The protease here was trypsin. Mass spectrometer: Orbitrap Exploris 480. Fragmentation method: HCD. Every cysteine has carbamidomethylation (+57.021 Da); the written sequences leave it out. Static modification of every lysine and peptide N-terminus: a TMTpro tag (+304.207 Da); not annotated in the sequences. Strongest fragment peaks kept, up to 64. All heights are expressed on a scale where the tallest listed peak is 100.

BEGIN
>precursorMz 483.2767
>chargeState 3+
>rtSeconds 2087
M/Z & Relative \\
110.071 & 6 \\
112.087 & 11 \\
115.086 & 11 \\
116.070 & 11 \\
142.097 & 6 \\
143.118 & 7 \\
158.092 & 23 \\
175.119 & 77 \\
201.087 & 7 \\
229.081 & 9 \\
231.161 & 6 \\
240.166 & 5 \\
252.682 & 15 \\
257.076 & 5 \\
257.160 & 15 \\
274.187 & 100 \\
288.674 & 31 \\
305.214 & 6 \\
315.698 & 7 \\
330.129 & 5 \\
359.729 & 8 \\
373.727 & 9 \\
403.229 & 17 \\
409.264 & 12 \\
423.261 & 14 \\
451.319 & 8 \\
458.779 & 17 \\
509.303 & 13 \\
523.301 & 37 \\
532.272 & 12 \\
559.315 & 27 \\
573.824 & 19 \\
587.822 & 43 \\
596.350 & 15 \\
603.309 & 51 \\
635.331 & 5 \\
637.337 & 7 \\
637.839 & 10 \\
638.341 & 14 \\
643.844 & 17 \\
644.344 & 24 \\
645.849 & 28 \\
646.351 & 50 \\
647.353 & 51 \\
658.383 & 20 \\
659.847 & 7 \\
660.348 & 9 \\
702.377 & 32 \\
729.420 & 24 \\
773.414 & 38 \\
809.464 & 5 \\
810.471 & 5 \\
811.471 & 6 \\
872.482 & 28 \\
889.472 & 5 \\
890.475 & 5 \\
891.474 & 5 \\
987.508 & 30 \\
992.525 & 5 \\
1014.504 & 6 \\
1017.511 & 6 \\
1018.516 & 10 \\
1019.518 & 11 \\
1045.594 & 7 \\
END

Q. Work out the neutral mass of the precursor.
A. The value is 1446.808 Da, the product of (m/z − 1.00728) and 3.

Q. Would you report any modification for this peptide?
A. No, none to report.

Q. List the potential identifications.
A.
- RDVAVAEEVR (confidence 0.99)

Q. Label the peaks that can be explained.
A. 112.087 = immonium R-NH3, 158.092 = y1-NH3, 175.119 = y1, 201.087 = internal AE, 231.161 = b1^2, 257.160 = y2-NH3, 274.187 = y2, 288.674 = b2^2, 305.214 = intact tag, 330.129 = internal AEE, 373.727 = b4^2, 403.229 = y3, 423.261 = b5^2, 458.779 = b6^2, 523.301 = b7^2, 532.272 = y4, 559.315 = b2-NH3, 587.822 = b8^2, 603.309 = y5, 658.383 = b3-NH3, 702.377 = y6, 729.420 = b4-NH3, 773.414 = y7, 872.482 = y8, 987.508 = y9, 1045.594 = b7

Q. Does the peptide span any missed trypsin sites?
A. Count: 1. Location: after R1.

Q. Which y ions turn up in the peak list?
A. y1, y2, y3, y4, y5, y6, y7, y8 and y9.

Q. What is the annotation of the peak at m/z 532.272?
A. m/z 532.272: y4, the last 4 residues (EEVR), charge 1+.

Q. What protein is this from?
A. Filamin-binding LIM protein 1 (FBLIM1, Q8WUP2), residues 22 to 31.